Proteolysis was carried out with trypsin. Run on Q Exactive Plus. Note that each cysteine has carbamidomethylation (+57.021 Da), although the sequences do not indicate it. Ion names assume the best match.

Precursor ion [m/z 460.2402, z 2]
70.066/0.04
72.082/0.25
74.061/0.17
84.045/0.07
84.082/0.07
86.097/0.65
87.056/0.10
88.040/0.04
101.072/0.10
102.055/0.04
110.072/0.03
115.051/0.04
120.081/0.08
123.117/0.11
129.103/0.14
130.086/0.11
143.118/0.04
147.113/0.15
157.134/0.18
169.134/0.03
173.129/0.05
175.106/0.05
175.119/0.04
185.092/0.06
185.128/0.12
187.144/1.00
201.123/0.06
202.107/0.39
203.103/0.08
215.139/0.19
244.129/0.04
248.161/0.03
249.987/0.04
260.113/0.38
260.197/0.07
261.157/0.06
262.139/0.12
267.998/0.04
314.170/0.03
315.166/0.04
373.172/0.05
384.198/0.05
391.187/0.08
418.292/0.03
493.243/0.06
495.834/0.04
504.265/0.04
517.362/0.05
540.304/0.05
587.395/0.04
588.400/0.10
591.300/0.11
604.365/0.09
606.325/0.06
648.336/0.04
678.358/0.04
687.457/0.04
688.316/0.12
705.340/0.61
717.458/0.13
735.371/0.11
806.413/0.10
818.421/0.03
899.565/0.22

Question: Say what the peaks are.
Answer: y1 147.11, y2 262.14, y4 504.27, y5 591.30, y6 705.34, y7 818.42, b2 215.14, y1-18 129.10, y1-17 130.09, y2-18 244.13, y3-18 373.17, y6-17 688.32, a1 74.06, a2 187.14, int(SL-28) 173.13, int(SL) 201.12, int(LNS) 315.17, imm. E-18 84.05, imm. K-17 84.08, imm. L/I 86.10, imm. N 87.06, imm. D 88.04, imm. E 102.06

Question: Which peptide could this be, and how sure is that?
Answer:
1. TLNSLEDK | 0.99

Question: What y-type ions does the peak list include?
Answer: y1, y2, y4, y5, y6 and y7.